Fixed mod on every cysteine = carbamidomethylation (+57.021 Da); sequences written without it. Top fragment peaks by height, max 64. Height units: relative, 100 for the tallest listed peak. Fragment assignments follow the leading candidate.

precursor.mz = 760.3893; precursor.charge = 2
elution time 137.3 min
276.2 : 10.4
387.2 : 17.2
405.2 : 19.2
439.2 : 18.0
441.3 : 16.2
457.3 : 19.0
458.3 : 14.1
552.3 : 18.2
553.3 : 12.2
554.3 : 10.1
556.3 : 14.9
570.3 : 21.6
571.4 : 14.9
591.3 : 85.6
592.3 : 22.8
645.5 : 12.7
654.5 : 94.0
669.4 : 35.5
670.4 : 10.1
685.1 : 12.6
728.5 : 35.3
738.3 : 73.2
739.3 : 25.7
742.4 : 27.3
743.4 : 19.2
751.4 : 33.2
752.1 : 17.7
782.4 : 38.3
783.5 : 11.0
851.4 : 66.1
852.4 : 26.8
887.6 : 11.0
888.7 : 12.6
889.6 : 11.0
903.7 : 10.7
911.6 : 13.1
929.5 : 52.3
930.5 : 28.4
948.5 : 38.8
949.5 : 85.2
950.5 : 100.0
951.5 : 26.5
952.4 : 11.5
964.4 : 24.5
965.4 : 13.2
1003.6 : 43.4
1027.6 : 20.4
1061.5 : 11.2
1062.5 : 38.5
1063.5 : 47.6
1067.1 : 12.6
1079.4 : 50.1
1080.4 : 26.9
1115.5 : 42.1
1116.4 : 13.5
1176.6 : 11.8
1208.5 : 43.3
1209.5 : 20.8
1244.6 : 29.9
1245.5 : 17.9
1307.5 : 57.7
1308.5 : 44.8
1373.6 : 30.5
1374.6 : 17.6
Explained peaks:
276.2: y2
405.2: y3
591.3: y4
738.3: y5
851.4: y6
964.4: y7
1079.4: y8
1208.5: y9
1307.5: y10
654.5: y10++
441.3: b4
556.3: b5
669.4: b6
782.4: b7
929.5: b8
1115.5: b9
1244.6: b10
1373.6: b11
387.2: y3-H2O
1061.5: y8-H2O
911.6: b8-H2O
751.4: prec-H2O++
592.3: y4 isotope
670.4: b6 isotope
739.3: y5 isotope
783.5: b7 isotope
852.4: y6 isotope
930.5: b8 isotope
965.4: y7 isotope
1080.4: y8 isotope
1116.4: b9 isotope
1209.5: y9 isotope
1245.5: b10 isotope
1308.5: y10 isotope
1374.6: b11 isotope
Peptide call: VIVEDLLM[+15.9949]WEEK - near certain, 99%
Mods: oxidation on M8
Molecular formula: C69H110N14O22S
Calculated mass: 1518.7640 Da
Precursor error: +0.0 ppm
Explained intensity: 61%
Backbone bonds with an ion: 10 of 11
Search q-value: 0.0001
Taxon: Magallana gigas
Order not fixed by the main ion series: V1-I2

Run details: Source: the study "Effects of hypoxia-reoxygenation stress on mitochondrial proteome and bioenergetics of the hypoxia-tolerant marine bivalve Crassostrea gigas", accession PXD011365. The sample analysed here came from Magallana gigas. The sample: material: gill mitochondria; extract: phosphoprotein-enriched mitochondrial proteins. Digest: trypsin. Frag. method: CID. Fragment masses are of low resolution, good to about 0.5 m/z.